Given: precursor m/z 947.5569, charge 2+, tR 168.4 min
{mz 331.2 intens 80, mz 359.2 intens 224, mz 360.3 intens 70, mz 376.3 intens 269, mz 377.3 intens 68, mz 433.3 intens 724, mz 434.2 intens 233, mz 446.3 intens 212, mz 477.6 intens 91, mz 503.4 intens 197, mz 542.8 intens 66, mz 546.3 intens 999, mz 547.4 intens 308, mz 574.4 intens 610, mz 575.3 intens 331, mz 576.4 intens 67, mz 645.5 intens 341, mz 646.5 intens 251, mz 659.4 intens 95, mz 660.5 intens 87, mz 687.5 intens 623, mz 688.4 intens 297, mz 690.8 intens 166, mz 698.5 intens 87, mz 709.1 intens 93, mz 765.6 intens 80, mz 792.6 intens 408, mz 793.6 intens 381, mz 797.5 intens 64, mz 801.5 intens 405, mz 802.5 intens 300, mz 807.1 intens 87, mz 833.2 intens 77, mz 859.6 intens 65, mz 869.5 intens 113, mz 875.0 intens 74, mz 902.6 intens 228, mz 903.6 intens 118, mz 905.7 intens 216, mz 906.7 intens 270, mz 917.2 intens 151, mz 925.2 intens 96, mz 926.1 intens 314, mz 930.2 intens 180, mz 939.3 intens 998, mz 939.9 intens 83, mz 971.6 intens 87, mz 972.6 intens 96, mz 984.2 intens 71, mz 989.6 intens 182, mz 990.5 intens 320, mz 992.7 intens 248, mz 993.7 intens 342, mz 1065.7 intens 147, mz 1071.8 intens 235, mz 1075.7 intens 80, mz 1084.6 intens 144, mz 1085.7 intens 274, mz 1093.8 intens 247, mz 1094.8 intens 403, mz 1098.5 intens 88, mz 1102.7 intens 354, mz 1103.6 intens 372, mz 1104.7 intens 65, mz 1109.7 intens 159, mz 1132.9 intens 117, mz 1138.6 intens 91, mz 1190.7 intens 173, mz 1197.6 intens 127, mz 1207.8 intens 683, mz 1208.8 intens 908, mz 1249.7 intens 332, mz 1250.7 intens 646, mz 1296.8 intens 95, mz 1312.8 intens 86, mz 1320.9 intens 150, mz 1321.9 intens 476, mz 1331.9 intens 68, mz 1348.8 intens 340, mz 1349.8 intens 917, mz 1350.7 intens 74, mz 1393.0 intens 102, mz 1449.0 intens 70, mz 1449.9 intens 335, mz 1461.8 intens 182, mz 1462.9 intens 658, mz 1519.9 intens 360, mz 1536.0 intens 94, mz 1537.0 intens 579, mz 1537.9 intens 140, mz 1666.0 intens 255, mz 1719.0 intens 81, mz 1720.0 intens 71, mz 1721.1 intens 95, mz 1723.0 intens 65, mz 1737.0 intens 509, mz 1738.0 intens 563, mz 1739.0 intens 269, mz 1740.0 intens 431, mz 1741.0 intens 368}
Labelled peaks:
* 376.3 = y(1)
* 433.3 = y(2)
* 645.5 = y(4)
* 792.6 = y(5)
* 905.7 = y(6)
* 992.7 = y(7)
* 1093.8 = y(8)
* 1207.8 = y(9)
* 1320.9 = y(10)
* 1449.0 = y(12)
* 1536.0 = y(13)
* 359.2 = b(1)
* 446.3 = b(2)
* 503.4 = b(3)
* 574.4 = b(4)
* 687.5 = b(5)
* 801.5 = b(6)
* 902.6 = b(7)
* 989.6 = b(8)
* 1102.7 = b(9)
* 1249.7 = b(10)
* 1348.8 = b(11)
* 1461.8 = b(12)
* 1075.7 = y(8)-H2O
* 971.6 = b(8)-H2O
* 972.6 = b(8)-NH3
* 1084.6 = b(9)-H2O
* 1085.7 = b(9)-NH3
* 1331.9 = b(11)-NH3
* 331.2 = a(1)
* 659.4 = a(5)
* 546.3 = y(3) or a(4)
* 360.3 = b(1) 13C
* 377.3 = y(1) 13C
* 434.2 = y(2) 13C
* 688.4 = b(5) 13C
* 903.6 = b(7) 13C
Proposed peptide: [TMT6plex]-ESGAINTSLFVLGK[TMT6plex]
Reliability: 99%
Modifications: a TMT 6/10/11-plex tag on the N-terminus and a TMT 6/10/11-plex tag on K14 | Chemical formula: C80[13C]8H146N18[15N]2O25 | Intensity explained: 39% | Backbone bonds with an ion: 13 of 13 | Taxon: Homo sapiens | Order taken from the database: none

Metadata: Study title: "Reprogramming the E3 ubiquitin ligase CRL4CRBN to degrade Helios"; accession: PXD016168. The biological source of the sample is Homo sapiens. Recorded for this sample: run type: fraction series; strain: Jurkat; material: cells; health: T-cell acute lymphoblastic leukemia cell line; time: 4 hours; tmt channels: vehicle (DMSO) x3, ALV1 1 µM, ALV2 1 µM; fraction: 8. Proteolytic enzyme: trypsin. MS2 spectra: CID, acquired on Orbitrap Fusion Lumos. Expect fragment mass errors of up to 0.5 m/z.